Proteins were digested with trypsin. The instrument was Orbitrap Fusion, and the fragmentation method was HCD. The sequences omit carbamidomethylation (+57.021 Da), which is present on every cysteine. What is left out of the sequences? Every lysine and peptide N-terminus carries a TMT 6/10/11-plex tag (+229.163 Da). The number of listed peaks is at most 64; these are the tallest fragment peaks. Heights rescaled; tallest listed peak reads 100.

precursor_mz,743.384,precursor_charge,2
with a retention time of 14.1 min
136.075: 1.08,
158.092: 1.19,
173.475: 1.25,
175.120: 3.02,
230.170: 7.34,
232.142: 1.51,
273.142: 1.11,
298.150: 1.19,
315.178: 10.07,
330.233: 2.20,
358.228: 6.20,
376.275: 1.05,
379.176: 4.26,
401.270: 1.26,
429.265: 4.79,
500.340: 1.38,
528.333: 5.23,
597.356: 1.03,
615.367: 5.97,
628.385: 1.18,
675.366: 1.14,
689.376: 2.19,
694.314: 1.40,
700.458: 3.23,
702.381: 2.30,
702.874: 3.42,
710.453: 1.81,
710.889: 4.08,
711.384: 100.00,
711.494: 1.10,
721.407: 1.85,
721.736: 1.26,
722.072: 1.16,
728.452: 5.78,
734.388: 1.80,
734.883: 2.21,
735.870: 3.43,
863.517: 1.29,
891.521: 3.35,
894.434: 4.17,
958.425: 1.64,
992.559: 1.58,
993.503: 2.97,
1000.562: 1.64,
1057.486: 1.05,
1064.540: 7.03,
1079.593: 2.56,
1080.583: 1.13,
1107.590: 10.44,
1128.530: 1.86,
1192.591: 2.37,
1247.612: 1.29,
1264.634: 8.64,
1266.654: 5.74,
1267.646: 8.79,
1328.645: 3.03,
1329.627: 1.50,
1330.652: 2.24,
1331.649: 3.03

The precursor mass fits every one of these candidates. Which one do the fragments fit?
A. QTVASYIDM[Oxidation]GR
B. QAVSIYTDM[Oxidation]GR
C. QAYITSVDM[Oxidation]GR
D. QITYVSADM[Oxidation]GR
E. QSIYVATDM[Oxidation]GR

QAVSIYTDM[Oxidation]GR, option B.

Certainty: 99%
Ion assignments:
- y1, 175.120
- y2, 232.142
- y3, 379.176
- y8, 958.425
- y9, 1057.486
- y10, 1128.530
- b1, 358.228
- b2, 429.265
- b3, 528.333
- b4, 615.367
- b5, 728.452
- b6, 891.521
- b7, 992.559
- b8, 1107.590
- y1-NH3, 158.092
- y3-CH4SO, 315.178
- y6-CH4SO, 694.314
- y8-CH4SO, 894.434
- y9-CH4SO, 993.503
- y10-CH4SO, 1064.540
- b4-H2O, 597.356
- a1, 330.233
- a2, 401.270
- a3, 500.340
- a5, 700.458
- a6, 863.517
- a8, 1079.593
- precursor-CH4SO^2, 711.384
- precursor-H2O^2, 734.388
- imm(Y), 136.075
- whole tag, 230.170
- precursor-H2O^2 13C, 734.883